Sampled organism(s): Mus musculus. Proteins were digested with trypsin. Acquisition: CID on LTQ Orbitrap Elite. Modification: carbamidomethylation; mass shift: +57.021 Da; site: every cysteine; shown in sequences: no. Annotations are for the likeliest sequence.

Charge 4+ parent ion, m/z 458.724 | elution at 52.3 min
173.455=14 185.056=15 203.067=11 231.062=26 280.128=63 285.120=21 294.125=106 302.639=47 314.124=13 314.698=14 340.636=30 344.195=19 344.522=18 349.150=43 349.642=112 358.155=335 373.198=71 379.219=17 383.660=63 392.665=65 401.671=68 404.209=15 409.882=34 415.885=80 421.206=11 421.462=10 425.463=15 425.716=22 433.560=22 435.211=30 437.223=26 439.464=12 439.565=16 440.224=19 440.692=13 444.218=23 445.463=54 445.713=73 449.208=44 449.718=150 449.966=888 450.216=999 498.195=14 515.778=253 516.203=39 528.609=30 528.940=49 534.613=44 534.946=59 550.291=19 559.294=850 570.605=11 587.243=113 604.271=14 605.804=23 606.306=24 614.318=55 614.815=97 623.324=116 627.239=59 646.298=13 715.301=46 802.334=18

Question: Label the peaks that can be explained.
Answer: 314.698: y5++; 379.219: y6++; 515.778: y8++; 559.294: y9++; 373.198: y9+++; 623.324: y10++; 415.885: y10+++; 439.565: y11+++; 534.613: y13+++; 231.062: b2; 516.203: b4; 587.243: b5; 294.125: b5++; 715.301: b6; 358.155: b6++; 802.334: b7; 401.671: b7++; 550.291: y9-H2O++; 614.318: y10-H2O++; 614.815: y10-NH3++; 498.195: b4-H2O; 285.120: b5-H2O++; 349.150: b6-H2O++; 349.642: b6-NH3++; 392.665: b7-H2O++; 449.208: b8-H2O++; 203.067: a2; 534.946: y13+++ isotope

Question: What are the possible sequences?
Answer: DDREAQSICERVTPR, 99%